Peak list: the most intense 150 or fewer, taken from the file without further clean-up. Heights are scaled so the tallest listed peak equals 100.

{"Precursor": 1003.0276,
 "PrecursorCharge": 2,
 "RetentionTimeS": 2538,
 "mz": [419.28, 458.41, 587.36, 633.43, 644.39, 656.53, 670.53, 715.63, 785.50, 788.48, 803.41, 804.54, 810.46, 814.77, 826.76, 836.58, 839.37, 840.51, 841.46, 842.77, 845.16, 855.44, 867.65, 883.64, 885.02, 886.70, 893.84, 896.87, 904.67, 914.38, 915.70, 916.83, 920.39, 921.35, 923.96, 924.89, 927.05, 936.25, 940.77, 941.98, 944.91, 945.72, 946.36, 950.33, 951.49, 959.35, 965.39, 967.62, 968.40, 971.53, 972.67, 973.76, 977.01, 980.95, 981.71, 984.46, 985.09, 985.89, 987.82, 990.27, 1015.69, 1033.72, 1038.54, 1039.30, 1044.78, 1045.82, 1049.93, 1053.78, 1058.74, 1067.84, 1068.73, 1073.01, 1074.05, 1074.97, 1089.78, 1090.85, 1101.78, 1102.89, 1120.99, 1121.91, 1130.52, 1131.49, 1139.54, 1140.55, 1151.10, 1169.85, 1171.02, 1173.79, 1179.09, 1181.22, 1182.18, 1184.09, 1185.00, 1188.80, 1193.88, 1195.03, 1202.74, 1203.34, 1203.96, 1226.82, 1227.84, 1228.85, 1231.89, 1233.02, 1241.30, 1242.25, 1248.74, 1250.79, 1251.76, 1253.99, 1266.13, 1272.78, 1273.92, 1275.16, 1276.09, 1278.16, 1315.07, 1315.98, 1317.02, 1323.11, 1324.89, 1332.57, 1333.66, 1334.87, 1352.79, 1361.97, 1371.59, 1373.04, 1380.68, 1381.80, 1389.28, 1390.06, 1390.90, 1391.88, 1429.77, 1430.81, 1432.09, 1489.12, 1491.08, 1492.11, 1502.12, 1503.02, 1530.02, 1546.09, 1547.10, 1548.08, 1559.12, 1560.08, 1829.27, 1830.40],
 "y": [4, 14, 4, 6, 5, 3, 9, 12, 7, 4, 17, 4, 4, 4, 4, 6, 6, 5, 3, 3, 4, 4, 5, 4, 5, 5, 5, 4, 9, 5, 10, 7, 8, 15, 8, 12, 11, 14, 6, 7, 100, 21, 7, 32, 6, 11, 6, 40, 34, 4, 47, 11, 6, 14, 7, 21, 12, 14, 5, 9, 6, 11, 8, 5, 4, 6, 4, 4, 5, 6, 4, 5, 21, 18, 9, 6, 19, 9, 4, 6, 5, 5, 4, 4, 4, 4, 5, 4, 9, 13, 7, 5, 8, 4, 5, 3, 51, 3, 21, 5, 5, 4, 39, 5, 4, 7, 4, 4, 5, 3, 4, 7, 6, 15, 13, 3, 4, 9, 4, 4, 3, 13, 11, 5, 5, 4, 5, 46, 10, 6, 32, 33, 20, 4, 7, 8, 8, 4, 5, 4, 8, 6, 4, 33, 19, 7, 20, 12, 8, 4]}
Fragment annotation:
458.41	y4
644.39	y5 +E[+57.0215]
715.63	y6 +A
814.77	y7 +V
915.70	y8 +T
972.67	y9 +G
1101.78	y10 +E
1202.74	y11 +T
1315.98	y12 +L
1373.04	y13 +G
1559.12	y15 +GE
633.43	b6
803.41	b8 +GL
904.67	b9 +T
1033.72	b10 +E
785.50	b8-H2O
1272.78	b13-H2O
419.28	a4
804.54	b8 M+1
916.83	y8 M+1
973.76	y9 M+1
1102.89	y10 M+1
1273.92	b13-H2O M+1
1317.02	y12 M+1
1560.08	y15 M+1
Assignment: FADIGEGLTEGTVAE[+57.0215]VLVK
Probability: 85%
Alternatives: none close
Modifications: carbamidomethylation on E15
Chemical formula: C89H145N21O31
Precursor error: -0.4 ppm
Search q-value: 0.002

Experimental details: Organisms in this study: Mycoplasmoides genitalium G37 and Mycoplasma mycoides subsp. capri str. GM12. Sample details: strain: JCVI-Syn3A; material: membrane-enriched cell fraction; genotype: synthetic minimal genome; medium: SP4 medium with 3 mg/mL maltose; time: stationary phase; extract: trypsin/Lys-C digest, C18 cleanup. Digestion enzyme: trypsin. Instrument | LTQ Orbitrap Velos Pro. Fragments were measured at unit resolution, so match them within 0.5 m/z.